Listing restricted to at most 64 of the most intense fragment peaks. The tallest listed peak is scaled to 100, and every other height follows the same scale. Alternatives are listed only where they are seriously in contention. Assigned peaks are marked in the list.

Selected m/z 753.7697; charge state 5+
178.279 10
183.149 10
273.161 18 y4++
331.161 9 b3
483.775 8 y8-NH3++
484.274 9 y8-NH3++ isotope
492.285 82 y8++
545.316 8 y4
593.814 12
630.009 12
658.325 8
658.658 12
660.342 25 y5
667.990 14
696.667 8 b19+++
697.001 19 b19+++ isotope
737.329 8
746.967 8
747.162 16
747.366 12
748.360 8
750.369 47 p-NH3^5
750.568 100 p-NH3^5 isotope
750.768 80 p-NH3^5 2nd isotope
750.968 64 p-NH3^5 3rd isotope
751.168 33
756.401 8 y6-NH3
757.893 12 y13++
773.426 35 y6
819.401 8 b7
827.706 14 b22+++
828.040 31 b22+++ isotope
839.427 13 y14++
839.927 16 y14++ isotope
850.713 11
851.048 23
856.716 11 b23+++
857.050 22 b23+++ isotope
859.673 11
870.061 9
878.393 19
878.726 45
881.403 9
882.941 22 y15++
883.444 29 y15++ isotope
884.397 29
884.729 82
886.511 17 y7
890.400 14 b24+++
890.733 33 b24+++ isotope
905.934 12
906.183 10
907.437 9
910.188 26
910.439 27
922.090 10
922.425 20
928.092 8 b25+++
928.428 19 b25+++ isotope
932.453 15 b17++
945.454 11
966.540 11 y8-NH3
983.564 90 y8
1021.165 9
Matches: {"KSDFQVNLNNASRSQSSHSYDDSTLPLIDRNQK": 0.90}
Calculated mass: 3763.8150 Da
Error: -0.8 ppm
Matched intensity: 63%
Order not shown by the fragments: K1-D3, F4-N7, L8-S17, R30-K33

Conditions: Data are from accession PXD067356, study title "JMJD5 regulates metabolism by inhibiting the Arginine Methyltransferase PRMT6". Organisms in this study: Homo sapiens and Mus musculus. Experimental condition: genotype: JMJD5 catalytically dead mutant. Proteins were digested with trypsin. Recorded with HCD fragmentation (instrument: Orbitrap Fusion Lumos).